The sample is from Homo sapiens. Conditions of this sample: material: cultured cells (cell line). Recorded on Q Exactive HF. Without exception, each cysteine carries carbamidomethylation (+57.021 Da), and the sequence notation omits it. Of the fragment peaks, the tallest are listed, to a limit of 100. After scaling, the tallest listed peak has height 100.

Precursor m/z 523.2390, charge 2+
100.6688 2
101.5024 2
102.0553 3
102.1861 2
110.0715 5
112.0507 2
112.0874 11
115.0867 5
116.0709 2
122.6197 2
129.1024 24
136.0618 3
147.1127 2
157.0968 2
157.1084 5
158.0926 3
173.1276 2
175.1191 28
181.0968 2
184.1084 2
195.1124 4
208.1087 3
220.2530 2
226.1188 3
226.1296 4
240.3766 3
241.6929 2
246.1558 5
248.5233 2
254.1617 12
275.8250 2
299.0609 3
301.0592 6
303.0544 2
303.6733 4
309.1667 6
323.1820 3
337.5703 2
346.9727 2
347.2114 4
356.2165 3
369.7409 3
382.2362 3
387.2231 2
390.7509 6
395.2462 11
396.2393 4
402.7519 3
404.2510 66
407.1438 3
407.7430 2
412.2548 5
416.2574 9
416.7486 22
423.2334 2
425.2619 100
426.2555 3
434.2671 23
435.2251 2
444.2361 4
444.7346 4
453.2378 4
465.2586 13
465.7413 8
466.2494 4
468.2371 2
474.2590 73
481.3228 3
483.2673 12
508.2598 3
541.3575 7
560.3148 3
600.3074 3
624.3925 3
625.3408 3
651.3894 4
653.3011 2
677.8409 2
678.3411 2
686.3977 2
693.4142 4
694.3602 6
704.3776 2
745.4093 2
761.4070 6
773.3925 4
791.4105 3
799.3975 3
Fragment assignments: immonium R-NH3 (112.0874), y1-H2O (157.1084), y1-NH3 (158.0926), y1 (175.1191), b3-H3PO4 (407.1438), precursor-H3PO4++ (474.2590), y4 (541.3575), b6-H3PO4 (773.3925), y6-H3PO4 (791.4105)
Proposed sequence: RT(ph)S(ph)PRLR
Estimated confidence: 98%
Modified residues: phosphorylation on T2 and phosphorylation on S3 | Elemental formula: C36H70N16O16P2 | Calculated mass: 1044.4631 Da | Intensity explained: 21% | Bonds covered: 2 of 6 | Order taken from the database: R1-S3, P4-L6